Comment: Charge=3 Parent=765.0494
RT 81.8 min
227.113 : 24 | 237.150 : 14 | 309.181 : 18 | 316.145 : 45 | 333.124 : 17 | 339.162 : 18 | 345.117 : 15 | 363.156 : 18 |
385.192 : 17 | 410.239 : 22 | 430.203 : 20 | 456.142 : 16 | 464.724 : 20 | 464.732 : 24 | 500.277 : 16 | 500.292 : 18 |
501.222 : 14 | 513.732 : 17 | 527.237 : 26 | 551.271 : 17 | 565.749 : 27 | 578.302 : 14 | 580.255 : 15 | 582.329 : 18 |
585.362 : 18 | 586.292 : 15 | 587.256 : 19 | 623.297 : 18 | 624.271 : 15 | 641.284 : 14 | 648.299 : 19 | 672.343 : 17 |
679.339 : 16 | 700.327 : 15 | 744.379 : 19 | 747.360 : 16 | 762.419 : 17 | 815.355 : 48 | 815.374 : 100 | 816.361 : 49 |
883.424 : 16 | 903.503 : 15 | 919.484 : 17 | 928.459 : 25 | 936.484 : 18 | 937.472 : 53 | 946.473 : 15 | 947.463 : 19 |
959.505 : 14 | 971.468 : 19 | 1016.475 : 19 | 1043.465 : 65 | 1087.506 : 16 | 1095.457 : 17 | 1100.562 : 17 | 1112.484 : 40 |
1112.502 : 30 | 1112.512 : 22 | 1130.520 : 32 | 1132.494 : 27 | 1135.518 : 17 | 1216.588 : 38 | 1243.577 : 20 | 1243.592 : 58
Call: DNNRSLDLDSIIAEVKAQYE
Conf.: 90%
Elemental formula: C97H157N27O37; Mass error: +1.3 ppm
Annotation: 815.374 b7; 1043.465 b9; 1243.592 b11; 937.472 y8; 1130.520 b10; 1112.502 b10-H2O; 565.749 b10^2+; 928.459 b8; 464.732 b8^2+; 587.256 b5; 582.329 y10^2+; 919.484 b17-NH3^2+; 513.732 b9-NH3^2+; 672.343 a6; 700.327 b6

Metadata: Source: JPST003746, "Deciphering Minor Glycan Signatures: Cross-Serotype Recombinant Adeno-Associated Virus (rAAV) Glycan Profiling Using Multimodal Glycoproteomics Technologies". Sample conditions: organism: adeno-associated virus (recombinant vector); material: purified recombinant AAV vector preparation. Digestion: Asp-N. Analysis was carried out on timsTOF fleX MALDI-2.